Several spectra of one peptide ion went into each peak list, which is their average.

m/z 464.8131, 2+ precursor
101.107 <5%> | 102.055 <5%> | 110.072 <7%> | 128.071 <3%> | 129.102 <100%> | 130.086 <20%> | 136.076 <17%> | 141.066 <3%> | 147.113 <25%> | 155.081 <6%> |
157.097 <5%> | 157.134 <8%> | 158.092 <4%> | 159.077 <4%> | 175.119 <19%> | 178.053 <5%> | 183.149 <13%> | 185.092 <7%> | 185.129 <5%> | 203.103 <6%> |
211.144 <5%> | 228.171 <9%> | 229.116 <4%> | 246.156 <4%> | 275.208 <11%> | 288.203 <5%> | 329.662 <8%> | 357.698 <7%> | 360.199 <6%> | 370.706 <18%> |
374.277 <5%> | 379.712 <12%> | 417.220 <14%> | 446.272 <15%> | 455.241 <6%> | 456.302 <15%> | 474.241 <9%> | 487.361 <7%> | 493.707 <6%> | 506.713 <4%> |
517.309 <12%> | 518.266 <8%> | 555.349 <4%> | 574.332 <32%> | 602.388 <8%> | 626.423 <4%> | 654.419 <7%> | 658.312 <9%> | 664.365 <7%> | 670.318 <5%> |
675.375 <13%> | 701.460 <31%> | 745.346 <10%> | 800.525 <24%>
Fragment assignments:
y1 +K	147.113
y2 +K	275.208
y3 +V	374.277
y4 +I	487.361
y5 +D	602.388
y6 +V	701.460
y7 +V	800.525
b2 +KV	228.171
b5 +VDI	555.349
b6 +V	654.419
y1-H2O	129.102
y1-NH3	130.086
b2-NH3	211.144
a1	101.107
a6	626.423
parent-NH3 2+	456.302
Candidate: KVVDIVKK 99%
Modified residues: none; Molecular formula: C43H81N11O11; Calculated mass: 927.6117 Da; Intensity explained: 46%

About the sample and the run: Sample organism: Escherichia coli. Fragmentation type: HCD.